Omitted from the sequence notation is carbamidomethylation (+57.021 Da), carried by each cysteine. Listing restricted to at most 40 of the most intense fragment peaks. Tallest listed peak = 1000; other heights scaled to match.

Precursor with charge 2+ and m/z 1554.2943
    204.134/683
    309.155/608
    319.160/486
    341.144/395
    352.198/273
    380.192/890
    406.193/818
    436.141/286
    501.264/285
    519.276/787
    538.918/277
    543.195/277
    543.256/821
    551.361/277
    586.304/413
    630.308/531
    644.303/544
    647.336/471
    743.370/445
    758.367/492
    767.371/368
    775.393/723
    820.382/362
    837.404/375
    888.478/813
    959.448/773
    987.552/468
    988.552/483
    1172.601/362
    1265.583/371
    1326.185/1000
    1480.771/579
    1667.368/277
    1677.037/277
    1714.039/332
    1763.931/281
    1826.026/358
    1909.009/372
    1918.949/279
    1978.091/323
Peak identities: y2+ +GK 204.13, y3+ +N(deam) 319.16, y4+ +S 406.19, y5+ +L 519.28, y6+ +Q 647.34, y7+ +Q 775.39, y8+ +I 888.48, y9+ +V 987.55, b9+ 837.40, y5-H2O+ 501.26, y6-NH3+ 630.31, y7-NH3+ 758.37, b9-NH3+ 820.38, internal-PPN 309.16, internal-APPN 380.19, internal-PPNAY 543.26, internal-PPNAYT 644.30, y9+ isotope 988.55
Sequence: VGETAPPNAYTVTDLVEYSIVIQQLSN(deam)GK
Certainty: 90%
Modifications: deamidation on N27; Elemental formula: C138H219N33O48; Mass error: +1.0 ppm; Species: Homo sapiens; Stretches of unproven order: V1-A9, Y10-I20, G28-K29

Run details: Biological source: Homo sapiens. Conditions of this sample: clinical group: histologically normal; time: adult; material: CD4+ T cells; extract: basic reversed-phase peptide fractionation; method: basic reversed-phase fractionation, LTQ Orbitrap Elite; fraction: 15. The protease used was trypsin. Acquired with HCD fragmentation.